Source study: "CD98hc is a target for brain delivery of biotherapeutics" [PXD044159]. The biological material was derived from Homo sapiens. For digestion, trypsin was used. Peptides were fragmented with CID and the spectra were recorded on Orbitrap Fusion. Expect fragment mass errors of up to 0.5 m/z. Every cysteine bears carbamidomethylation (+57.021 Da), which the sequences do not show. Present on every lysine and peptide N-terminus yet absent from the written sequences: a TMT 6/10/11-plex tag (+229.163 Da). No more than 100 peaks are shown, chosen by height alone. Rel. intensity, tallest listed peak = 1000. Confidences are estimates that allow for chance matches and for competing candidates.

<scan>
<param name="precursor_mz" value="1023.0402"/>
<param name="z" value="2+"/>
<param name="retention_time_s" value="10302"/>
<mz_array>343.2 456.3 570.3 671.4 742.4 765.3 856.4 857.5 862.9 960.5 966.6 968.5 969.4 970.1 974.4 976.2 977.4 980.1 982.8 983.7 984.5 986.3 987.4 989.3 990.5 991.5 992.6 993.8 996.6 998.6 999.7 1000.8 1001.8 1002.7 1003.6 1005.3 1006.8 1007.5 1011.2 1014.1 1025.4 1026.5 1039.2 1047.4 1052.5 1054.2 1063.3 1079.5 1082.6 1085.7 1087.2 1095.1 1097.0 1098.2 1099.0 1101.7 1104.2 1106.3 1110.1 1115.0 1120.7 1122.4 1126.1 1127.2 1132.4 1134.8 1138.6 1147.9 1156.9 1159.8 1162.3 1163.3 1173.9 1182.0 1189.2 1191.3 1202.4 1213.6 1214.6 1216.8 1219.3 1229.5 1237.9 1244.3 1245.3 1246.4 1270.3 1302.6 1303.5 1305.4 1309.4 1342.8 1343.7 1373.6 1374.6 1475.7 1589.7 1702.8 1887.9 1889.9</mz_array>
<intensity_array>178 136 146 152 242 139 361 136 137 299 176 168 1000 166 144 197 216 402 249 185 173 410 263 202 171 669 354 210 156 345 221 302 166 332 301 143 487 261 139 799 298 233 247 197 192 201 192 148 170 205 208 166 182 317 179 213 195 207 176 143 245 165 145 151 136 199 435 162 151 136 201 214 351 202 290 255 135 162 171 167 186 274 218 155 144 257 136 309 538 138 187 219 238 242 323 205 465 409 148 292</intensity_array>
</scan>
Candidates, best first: no confident match